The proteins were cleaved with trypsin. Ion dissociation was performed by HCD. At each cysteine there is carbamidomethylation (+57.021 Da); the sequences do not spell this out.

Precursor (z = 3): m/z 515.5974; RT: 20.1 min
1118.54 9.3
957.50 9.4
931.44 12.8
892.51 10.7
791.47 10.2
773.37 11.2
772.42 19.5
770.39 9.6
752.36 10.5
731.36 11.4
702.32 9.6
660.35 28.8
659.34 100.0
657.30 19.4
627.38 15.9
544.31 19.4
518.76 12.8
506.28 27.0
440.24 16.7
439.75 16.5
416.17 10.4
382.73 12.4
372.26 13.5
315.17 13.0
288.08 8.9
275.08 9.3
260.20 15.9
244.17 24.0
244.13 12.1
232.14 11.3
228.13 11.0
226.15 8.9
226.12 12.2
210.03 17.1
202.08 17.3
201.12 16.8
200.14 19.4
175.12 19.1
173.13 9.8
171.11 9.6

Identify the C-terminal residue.
The residue is lysine (K).

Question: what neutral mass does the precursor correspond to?
Evaluating 3 × (m/z − 1.00728) gives 1543.770 Da.

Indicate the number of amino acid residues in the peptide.
It has 14 residues.

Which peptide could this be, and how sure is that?
ISNICNAIN[Deamidated]GDKPK
Probability correct: 0.99

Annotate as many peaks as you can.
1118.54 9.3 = ?
957.50 9.4 = y9
931.44 12.8 = ?
892.51 10.7 = ?
791.47 10.2 = ?
773.37 11.2 = b7
772.42 19.5 = y7
770.39 9.6 = ?
752.36 10.5 = ?
731.36 11.4 = ?
702.32 9.6 = b6
660.35 28.8 = ?
659.34 100.0 = y6
657.30 19.4 = ?
627.38 15.9 = ?
544.31 19.4 = y5
518.76 12.8 = ?
506.28 27.0 = ?
440.24 16.7 = ?
439.75 16.5 = ?
416.17 10.4 = int(N[Deamidated]GDK)
382.73 12.4 = ?
372.26 13.5 = y3
315.17 13.0 = b3
288.08 8.9 = int(N[Deamidated]GD)
275.08 9.3 = ?
260.20 15.9 = ?
244.17 24.0 = y2
244.13 12.1 = ?
232.14 11.3 = ?
228.13 11.0 = ?
226.15 8.9 = y2-H2O
226.12 12.2 = ?
210.03 17.1 = ?
202.08 17.3 = ?
201.12 16.8 = b2
200.14 19.4 = ?
175.12 19.1 = ?
173.13 9.8 = a2
171.11 9.6 = ?

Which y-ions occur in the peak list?
y2, y3, y5, y6, y7 and y9.